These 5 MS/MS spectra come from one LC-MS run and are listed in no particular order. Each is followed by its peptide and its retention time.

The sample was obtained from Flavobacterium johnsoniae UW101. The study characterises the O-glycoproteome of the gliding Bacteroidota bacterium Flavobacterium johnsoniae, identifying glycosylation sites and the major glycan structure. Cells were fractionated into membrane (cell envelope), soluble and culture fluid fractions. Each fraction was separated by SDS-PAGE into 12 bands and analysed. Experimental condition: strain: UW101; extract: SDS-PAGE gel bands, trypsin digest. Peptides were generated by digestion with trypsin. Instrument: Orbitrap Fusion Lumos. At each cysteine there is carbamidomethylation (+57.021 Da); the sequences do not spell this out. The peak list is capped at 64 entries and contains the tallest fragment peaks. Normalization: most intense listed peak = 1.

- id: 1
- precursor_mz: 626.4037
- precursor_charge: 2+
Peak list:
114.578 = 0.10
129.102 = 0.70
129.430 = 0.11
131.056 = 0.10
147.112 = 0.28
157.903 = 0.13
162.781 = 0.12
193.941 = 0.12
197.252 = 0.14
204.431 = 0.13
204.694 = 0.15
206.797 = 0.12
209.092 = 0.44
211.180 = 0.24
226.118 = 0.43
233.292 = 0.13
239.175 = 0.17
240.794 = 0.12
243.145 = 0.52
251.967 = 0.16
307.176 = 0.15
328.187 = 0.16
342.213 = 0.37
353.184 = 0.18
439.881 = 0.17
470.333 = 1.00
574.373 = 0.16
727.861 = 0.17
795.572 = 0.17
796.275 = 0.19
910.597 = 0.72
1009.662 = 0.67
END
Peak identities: y1 +K (147.112), y4 +PLL (470.333), y7 +LVL (795.572), y8 +D (910.597), y9 +V (1009.662), b2 +NK (243.145), b3 +V (342.213), y1-H2O (129.102), b2-NH3 (226.118), VDL internal (328.187)
Rank 1: NKVDLVLPLLK (99%)
Retention time: 41.4 min

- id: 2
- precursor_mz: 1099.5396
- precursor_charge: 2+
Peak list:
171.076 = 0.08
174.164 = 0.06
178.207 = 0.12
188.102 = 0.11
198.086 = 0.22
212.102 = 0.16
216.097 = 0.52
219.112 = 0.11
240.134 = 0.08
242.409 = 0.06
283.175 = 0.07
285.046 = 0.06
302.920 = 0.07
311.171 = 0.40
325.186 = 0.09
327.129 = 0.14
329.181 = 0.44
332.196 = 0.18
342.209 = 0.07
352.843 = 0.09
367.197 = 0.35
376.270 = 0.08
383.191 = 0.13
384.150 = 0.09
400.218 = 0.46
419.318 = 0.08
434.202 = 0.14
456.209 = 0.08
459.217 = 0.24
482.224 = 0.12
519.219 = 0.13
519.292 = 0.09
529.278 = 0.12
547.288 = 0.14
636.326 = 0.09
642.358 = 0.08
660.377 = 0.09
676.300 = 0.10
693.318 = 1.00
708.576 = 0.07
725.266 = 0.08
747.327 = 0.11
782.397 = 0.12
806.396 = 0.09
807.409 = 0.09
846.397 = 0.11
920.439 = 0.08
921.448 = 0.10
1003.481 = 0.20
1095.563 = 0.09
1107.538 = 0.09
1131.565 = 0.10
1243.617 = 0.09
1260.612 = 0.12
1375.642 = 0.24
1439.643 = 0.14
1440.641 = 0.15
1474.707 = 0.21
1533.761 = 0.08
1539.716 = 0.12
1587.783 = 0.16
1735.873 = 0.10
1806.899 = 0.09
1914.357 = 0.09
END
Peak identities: y3 +GYK (367.197), y4 +D (482.224), y6 +PN (693.318), y7 +L (806.396), y8 +N (920.439), y12 (1439.643), b2 +NT (216.097), b3 +I (329.181), b4 +A (400.218), b5 +F (547.288), y9-CH4SO (1003.481), y11-CH4SO (1260.612), y13-CH4SO (1474.707), b2-H2O (198.086), b3-H2O (311.171), b4-NH3 (383.191), b5-H2O (529.278), b6-H2O (642.358), b12-NH3 (1375.642), a2 (188.102), a5 (519.292), PN internal (212.102), AF internal (219.112), NLP internal (325.186), PND internal (327.129), IAF internal (332.196), PNDG internal (384.150), EKM(+15.99)N internal (519.219), y12 M+1 (1440.641)
Rank 1: NTIAFLVDEKM(+15.99)NLPNDGYK (99%)
Retention time: 38.8 min

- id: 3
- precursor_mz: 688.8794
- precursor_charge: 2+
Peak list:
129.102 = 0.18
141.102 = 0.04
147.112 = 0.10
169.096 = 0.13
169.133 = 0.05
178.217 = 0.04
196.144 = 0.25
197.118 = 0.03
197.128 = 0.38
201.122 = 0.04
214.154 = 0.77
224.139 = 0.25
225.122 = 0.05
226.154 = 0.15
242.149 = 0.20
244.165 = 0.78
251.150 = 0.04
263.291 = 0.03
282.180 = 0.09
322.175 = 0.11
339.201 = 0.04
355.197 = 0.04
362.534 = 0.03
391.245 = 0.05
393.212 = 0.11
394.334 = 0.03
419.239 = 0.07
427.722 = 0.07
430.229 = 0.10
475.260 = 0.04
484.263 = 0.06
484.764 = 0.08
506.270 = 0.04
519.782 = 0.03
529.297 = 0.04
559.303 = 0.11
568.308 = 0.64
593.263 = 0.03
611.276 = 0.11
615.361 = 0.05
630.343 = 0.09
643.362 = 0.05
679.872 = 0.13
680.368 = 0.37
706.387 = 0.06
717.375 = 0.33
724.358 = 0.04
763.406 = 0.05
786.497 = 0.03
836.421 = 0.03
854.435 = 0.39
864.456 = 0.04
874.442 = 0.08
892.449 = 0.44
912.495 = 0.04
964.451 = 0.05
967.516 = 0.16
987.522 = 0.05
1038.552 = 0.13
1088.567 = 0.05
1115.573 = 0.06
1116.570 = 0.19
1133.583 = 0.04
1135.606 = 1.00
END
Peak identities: y1 +K (147.112), y2 +P (244.165), y4 +GE (430.229), y5 +V (529.297), y6 +T (630.343), y7 +S (717.375), y8 +H (854.435), y8(2+) (427.722), y9 +L (967.516), y9(2+) (484.263), y10 +A (1038.552), y10(2+) (519.782), y11 +P (1135.606), y11(2+) (568.308), b2 +QL (242.149), b3 +P (339.201), b11 (1133.583), y1-H2O (129.102), y2-H2O (226.154), y3-H2O (355.197), y8-H2O (836.421), y9-H2O(2+) (475.260), y11-H2O(2+) (559.303), b2-H2O (224.139), b2-NH3 (225.122), b3-NH3 (322.175), b4-NH3 (393.212), b10-NH3 (987.522), b11-H2O (1115.573), b11-NH3 (1116.570), a2 (214.154), parent-H2O(2+) (679.872), parent-NH3(2+) (680.368), PA-CO internal (141.102), PA internal (169.096), TV internal (201.122), LH internal (251.150), LPA internal (282.180), PALH internal (419.239), PALHS internal (506.270)
Rank 1: QLPALHSTVGEPK (99%)
Retention time: 27.7 min

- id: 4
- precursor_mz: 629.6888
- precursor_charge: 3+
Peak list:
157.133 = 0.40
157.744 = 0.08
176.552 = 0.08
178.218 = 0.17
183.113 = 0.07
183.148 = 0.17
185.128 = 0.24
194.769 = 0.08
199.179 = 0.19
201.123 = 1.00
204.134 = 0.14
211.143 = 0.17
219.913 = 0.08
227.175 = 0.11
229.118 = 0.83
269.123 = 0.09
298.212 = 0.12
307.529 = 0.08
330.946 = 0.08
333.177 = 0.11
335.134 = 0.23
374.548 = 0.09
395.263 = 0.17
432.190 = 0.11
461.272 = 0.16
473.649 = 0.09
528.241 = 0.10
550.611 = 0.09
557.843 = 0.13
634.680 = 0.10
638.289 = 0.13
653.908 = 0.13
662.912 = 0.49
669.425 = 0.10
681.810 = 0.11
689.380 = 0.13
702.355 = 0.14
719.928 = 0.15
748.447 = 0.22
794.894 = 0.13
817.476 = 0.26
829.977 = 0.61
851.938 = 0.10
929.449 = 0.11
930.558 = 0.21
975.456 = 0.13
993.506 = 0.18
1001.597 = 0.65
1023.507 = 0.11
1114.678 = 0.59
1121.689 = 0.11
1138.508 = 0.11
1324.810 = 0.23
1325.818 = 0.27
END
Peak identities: y2 +GK (204.134), y3 +E (333.177), y4 +K (461.272), y6 +ID (689.380), y7 +K (817.476), y8 +I (930.558), y9 +A (1001.597), y10 +I (1114.678), y10(2+) (557.843), y12 +PI (1324.810), y12(2+) (662.912), y13(2+) +N (719.928), y14(2+) +G (748.447), y15(2+) +Y (829.977), b2 +VE (229.118), y12-H2O(2+) (653.908), a2 (201.123), PI-CO internal (183.148), II-CO internal (199.179), PI internal (211.143), II internal (227.175), GNP internal (269.123), YGN internal (335.134), PIIA internal (395.263), YGNP internal (432.190), y12 M+1 (1325.818)
Rank 1: VEYGNPIIAIKIDKEGK (99%)
Likely interfering peptide: ALLLLSHYDSAPHSFSK, charge 3, m/z 629.33; its peaks: b2 (185.128), b3 (298.212), y6 (702.355), y9 (975.456), y10 (1138.508)
Retention time: 34.4 min

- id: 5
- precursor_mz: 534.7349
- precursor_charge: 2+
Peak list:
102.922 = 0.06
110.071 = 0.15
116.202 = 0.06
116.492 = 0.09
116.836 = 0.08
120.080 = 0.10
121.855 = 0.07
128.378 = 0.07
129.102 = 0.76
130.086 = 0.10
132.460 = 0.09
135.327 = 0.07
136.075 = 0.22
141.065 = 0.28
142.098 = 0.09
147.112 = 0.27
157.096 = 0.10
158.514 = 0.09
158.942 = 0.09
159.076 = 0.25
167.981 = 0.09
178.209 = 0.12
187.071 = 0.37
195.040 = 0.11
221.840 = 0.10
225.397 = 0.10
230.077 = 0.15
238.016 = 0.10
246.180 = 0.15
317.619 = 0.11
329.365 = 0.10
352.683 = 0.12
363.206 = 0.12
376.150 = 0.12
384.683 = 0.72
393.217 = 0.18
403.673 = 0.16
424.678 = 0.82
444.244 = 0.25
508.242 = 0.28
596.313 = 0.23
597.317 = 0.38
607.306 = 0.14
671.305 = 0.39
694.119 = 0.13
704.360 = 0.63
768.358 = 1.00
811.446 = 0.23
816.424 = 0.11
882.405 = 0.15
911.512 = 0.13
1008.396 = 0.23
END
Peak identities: y1 +K (147.112), y2 +V (246.180), y3 +M(+15.99) (393.217), y4 +D (508.242), y5 +Y (671.305), y6 +P (768.358), y6(2+) (384.683), y7 +N (882.405), b2 +AD (187.071), y1-H2O (129.102), y1-NH3 (130.086), y4-CH4SO (444.244), y5-CH4SO (607.306), y6-CH4SO (704.360), y6-CH4SO(2+) (352.683), a2 (159.076), PYD internal (376.150), Imm-Y (136.075)
Rank 1: ADNPYDM(+15.99)VK (99%)
Retention time: 24.7 min